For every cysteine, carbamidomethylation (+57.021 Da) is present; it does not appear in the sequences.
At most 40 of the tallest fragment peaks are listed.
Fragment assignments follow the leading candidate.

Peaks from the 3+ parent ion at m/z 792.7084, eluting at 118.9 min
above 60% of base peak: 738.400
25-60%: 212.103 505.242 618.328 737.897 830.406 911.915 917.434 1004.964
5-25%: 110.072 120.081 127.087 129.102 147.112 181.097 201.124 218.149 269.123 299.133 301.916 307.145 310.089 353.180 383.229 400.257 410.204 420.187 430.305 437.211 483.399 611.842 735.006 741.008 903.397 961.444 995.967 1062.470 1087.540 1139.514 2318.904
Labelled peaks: y4 at 505.242, y5 at 618.328, y7 at 830.406, y17++ at 1004.964, int. PN at 212.103, y8 at 917.434, y15++ at 911.915, y10 at 1087.540, imm H at 110.072, a2 at 129.102, y15-NH3++ at 903.397, int. GPN at 269.123, y1 at 147.112, y16++ at 961.444, int. LS at 201.124, y17-H2O++ at 995.967, imm F at 120.081, y2 at 307.145, b5-H2O at 437.211, int. PNS at 299.133
Peptide: VGPNSVQCYHFGLSPDLPTCK, probability 99%
Mods: only the fixed ones | Molecular formula: C104H158N28O32S2 | Precursor mass error: -0.2 ppm | Backbone bonds with an ion: 10 of 20 | Source protein: Complement factor H (CFH, H9H3P6) | Taxon: Macaca mulatta

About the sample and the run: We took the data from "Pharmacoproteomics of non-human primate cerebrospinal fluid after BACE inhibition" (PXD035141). The sample was sourced from Macaca mulatta. Sample conditions: material: cerebrospinal fluid. The protein sample was treated with trypsin for digestion. MS instrument: Q Exactive | fragmentation: HCD.